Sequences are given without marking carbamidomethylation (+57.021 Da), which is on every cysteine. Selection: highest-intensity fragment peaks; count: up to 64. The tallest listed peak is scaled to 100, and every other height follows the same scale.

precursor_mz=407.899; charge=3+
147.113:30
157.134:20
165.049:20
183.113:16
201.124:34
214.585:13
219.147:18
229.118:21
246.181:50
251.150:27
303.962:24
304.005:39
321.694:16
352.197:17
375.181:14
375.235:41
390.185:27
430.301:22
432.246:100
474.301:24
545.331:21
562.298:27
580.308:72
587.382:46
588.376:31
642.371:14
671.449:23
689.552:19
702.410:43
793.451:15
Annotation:
y1 +K 147.113
y2 +V 246.181
y4 +GE 432.246
y5 +L 545.331
y6^2+ +P 321.694
b2 +IH 251.150
b3 +T 352.197
b5 +LD 580.308
b5-18 562.298
int(LD-28) 201.124
int(LD) 229.118
Interpretation: IHTLDPLGEVK
Confidence in the match: 99%
Molecular formula: C55H92N14O17 | Matched intensity: 47% | Source protein: Sodium/potassium/calcium exchanger 1 (slc24a1, A0A8M9Q2S5) | Species: Danio rerio | Peptide ends: one end was not made by the enzyme | Order not shown by the fragments: I1-H2, L4-D5, G8-E9

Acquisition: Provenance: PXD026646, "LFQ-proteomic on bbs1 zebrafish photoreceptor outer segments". Organism(s): Danio rerio. Experimental condition: material: photoreceptor outer segments (retina); genotype: bbs1 knockout; time: adult, 5 months; extract: sucrose gradient enriched outer segments. The protein sample was treated with trypsin for digestion. The spectra come from Q Exactive HF, and fragmentation was by HCD.